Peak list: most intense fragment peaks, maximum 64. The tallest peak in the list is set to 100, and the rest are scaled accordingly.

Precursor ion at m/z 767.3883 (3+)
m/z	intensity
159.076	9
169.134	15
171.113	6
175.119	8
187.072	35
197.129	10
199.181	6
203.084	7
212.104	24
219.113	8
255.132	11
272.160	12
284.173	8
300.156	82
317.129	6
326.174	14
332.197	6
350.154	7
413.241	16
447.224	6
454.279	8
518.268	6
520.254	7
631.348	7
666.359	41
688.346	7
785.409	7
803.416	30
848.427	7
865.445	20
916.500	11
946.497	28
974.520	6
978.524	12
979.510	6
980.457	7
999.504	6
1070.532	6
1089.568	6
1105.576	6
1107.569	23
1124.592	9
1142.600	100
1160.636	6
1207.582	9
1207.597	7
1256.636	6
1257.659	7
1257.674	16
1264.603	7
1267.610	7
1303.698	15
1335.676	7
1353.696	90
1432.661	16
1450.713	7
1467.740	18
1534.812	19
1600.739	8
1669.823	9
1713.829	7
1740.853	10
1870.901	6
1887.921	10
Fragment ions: 284.17 = y2 +HK | 454.28 = y4 +VA | 666.36 = y6 +PD | 803.42 = y7 +H | 916.50 = y8 +I | 1142.60 = y10 +PE | 1256.64 = y11 +N | 1353.70 = y12 +P | 1467.74 = y13 +N | 1669.82 = y15 +MA | 1740.85 = y16 +A | 1887.92 = y17 +F | 187.07 = b2 +DA | 300.16 = b3 +L | 413.24 = b4 +I | 631.35 = b6 +FA | 785.41 = y7-H2O | 1124.59 = y10-H2O | 1335.68 = y12-H2O | 1450.71 = y13-NH3 | 1870.90 = y17-NH3 | 159.08 = a2 | 272.16 = a3 | 171.11 = internal VA | 203.08 = internal AM | 212.10 = internal NP | 219.11 = internal FA | 317.13 = internal MAN | 332.20 = internal IFA | 350.15 = internal FAM | 520.25 = internal PDVAH | 688.35 = internal PNPEIH
Best hit: DALIFAMANPNPEIHPDVAHK
Confidence: high, 99%
Mods: none
Elemental formula: C103H158N28O30S
Intensity explained: 65%
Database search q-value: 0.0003
Source protein: NAD-dependent malic enzyme (SRIMR7_13035, A0ABY3YYS3)
Protein positions: 309-329
Taxon: Streptomyces rimosus
Observed mass: 2299.143 Da
Order not fixed by the main ion series: D1-A2, M7-A8, P12-E13, P16-D17, V18-A19, H20-K21

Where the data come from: Taxon: Streptomyces rimosus subsp. rimosus. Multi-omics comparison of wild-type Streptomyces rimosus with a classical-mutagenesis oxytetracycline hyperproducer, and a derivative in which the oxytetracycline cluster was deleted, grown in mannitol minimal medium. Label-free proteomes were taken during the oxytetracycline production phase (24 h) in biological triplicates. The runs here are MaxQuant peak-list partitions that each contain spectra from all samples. Experimental condition: material: cells. The protease here was trypsin. Tandem mass spectra were obtained on Q Exactive HF. Charge deconvolution was applied to those fragments whose charge was readable.